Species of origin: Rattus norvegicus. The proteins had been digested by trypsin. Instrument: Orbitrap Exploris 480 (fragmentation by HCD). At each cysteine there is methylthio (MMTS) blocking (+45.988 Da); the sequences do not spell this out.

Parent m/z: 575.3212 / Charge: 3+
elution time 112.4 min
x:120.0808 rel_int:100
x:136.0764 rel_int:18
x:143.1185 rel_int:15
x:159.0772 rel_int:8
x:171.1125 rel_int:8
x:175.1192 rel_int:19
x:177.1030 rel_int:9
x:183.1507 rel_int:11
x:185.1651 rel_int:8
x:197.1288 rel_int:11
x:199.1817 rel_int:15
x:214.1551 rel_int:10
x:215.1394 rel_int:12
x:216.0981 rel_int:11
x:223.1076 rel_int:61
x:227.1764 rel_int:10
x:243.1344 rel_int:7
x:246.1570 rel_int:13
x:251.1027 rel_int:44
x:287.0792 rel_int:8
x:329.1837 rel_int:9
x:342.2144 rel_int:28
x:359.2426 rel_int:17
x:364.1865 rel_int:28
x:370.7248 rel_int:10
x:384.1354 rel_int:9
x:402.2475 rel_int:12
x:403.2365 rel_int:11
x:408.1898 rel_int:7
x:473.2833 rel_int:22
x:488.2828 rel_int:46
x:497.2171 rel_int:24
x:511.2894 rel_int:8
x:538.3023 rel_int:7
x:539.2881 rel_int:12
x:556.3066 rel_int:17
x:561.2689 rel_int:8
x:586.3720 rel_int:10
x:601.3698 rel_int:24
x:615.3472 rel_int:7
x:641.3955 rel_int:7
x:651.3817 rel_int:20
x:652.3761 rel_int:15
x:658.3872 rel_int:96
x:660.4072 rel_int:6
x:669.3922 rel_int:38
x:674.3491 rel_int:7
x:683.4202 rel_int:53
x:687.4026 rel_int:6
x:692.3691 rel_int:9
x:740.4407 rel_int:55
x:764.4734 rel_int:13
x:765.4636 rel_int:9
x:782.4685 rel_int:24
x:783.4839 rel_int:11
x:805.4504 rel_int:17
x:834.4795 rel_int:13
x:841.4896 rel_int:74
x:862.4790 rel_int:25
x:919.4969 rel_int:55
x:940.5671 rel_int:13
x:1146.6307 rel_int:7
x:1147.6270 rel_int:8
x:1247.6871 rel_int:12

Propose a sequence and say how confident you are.
SYIITGGLGGFGLELAR
Match confidence: 0.99

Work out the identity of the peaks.
120.08  F immonium
136.08  Y immonium
143.12  int GL-CO
159.08  int TG
171.11  int GL
175.12  y1
197.13  int IT-H2O
199.18  int II-CO
215.14  int IT
216.10  int TGG
223.11  a2
227.18  int II
243.13  int LE
246.16  y2
251.10  b2
329.18  int ITGG
342.21  y3-NH3
359.24  y3
364.19  b3
403.24  y7^2
488.28  y4
601.37  y5
615.35  y13-H2O^2
658.39  y6
674.35  b7-H2O
692.37  b7
805.45  b8
834.48  a9
862.48  b9
919.50  b10
1146.63  y12
1147.63  y12+i
1247.69  y13
Likely also present: QLGSGLLLVTGPLALNR, charge 3, m/z 574.68; its peaks: y3 402.25, y4 473.28, y5 586.37, b7 669.39, y6 683.42, y7 740.44, y8 841.49, y9 940.57